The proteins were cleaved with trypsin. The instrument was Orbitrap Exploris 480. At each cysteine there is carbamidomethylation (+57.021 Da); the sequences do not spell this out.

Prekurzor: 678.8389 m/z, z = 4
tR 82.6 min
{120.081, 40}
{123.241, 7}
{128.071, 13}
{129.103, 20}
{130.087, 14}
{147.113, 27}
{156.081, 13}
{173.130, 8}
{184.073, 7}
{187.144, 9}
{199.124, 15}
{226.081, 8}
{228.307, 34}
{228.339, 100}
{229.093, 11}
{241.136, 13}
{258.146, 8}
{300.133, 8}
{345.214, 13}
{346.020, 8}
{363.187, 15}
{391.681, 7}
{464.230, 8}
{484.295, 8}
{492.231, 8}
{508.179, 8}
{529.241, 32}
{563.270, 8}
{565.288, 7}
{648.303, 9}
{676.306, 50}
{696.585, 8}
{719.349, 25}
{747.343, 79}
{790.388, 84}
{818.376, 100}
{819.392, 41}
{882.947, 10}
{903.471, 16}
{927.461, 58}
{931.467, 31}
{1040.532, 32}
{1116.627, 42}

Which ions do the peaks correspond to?
147.113 (y1+); 363.187 (y3+); 492.231 (y4+); 563.270 (y5+); 790.388 (y7+); 927.461 (y8+); 464.230 (y8++); 1040.532 (y9+); 529.241 (b4+); 676.306 (b5+); 747.343 (b6+); 818.376 (b7+); 931.467 (b8+); 129.103 (y1-H2O+); 130.087 (y1-NH3+); 258.146 (y2-H2O+); 719.349 (a6+); 903.471 (a8+); 229.093 (internal NN); 300.133 (internal NNA); 120.081 (immonium F)

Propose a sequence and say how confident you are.
RNEEFAALQNNANSIIHNIAESEK (99%)

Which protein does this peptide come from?
Periplasmic chaperone (NCTC10529_00620, A0AAX2J3F3), residues 116 to 139.

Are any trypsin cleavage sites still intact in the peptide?
The number of missed sites is 1: after R1.

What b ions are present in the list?
b4, b5, b6, b7 and b8.